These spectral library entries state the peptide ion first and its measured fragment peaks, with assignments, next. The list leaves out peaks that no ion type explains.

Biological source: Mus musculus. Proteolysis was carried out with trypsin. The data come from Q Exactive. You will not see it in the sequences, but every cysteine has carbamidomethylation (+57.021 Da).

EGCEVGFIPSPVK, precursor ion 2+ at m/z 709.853
133.043 144 Imm-C(cam)
197.129 81 PV internal
290.081 140 CE internal
329.091 463 b3-H2O
343.233 549 y3
347.101 200 b3
430.265 126 y4
458.133 160 b4-H2O
509.307 112 y5-H2O
527.318 969 y5
844.492 999 y8
943.562 432 y9
Reliability: firm

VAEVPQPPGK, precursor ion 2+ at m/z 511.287
143.118 171 a2
171.113 248 b2
201.087 66 AE internal
201.124 46 EV-CO internal
204.135 25 y2
226.119 105 PQ internal
229.119 22 EV internal
300.156 284 b3
301.187 110 y3
312.180 71 y6++
380.230 99 y4-H2O
398.240 999 y4
509.270 29 y5-NH3
623.352 384 y6
722.421 77 y7
851.463 79 y8
922.500 69 y9
Reliability: firm

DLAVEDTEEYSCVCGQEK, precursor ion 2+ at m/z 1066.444
201.123 730 a2
229.118 803 b2
300.155 999 b3
399.223 120 b4
461.234 201 y4
621.265 748 y5
880.367 358 y7
967.398 556 y8
1130.464 498 y9
1388.537 177 y11
1604.614 186 y13
1733.654 189 y14
Reliability: firm

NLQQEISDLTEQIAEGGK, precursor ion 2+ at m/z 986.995
147.113 43 y1
200.139 285 a2
204.134 45 y2
228.134 130 b2
240.098 213 QE-H2O internal
242.150 35 LQ internal
257.124 160 QQ internal
258.108 168 QE internal
261.155 310 y3
339.165 80 b3-NH3
356.192 301 b3
368.156 52 QQE-H2O internal
371.192 55 QEI internal
372.186 39 y4-H2O
386.165 58 QQE internal
390.198 153 y4
461.235 549 y5
484.251 71 b4
574.317 172 y6
596.268 59 b5-NH3
613.293 271 b5
685.351 57 y7-NH3
702.378 230 y7
726.375 65 b6
831.420 230 y8
864.424 141 y16-H2O++
932.464 254 y9
1045.546 233 y10
1160.578 309 y11
1247.612 999 y12
1360.687 338 y13
1489.742 200 y14
1600.772 133 y15-NH3
Reliability: firm